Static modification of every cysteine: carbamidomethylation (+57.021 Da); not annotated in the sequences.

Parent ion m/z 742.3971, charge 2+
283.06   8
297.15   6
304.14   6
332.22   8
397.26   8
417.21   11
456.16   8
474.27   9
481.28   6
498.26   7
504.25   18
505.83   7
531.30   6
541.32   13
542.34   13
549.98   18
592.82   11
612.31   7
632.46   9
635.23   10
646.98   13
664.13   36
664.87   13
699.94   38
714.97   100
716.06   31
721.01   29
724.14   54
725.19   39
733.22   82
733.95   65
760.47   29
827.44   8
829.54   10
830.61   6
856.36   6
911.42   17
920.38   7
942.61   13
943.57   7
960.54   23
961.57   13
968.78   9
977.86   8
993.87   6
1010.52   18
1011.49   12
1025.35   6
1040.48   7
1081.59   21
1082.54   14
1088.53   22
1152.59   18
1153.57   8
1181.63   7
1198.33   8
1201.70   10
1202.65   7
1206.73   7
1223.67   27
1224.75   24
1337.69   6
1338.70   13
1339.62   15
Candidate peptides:
1) [Acetyl]-DLDRIAGQVAAANK	medium
Fragment matches: y3 (332.22), y5 (474.27), b9++ (505.83), b4 (542.34), y11++ (549.98), b12++ (612.31), y13++ (664.13), p-H2O++ (733.22), y9 (829.54), y9 M+1 (830.61), b8 (911.42), y10 (942.61), y10 M+1 (943.57), b9 (1010.52), b9 M+1 (1011.49), b10 (1081.59), b10 M+1 (1082.54), b11 (1152.59), b11 M+1 (1153.57), b12-NH3 (1206.73), b12 (1223.67), b12 M+1 (1224.75), b13 (1337.69)

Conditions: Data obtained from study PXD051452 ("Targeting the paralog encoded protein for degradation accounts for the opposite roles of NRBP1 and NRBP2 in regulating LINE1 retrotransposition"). The specimen is from Homo sapiens. Enzyme used for proteolysis: trypsin. Expect fragment mass errors of up to 0.5 m/z.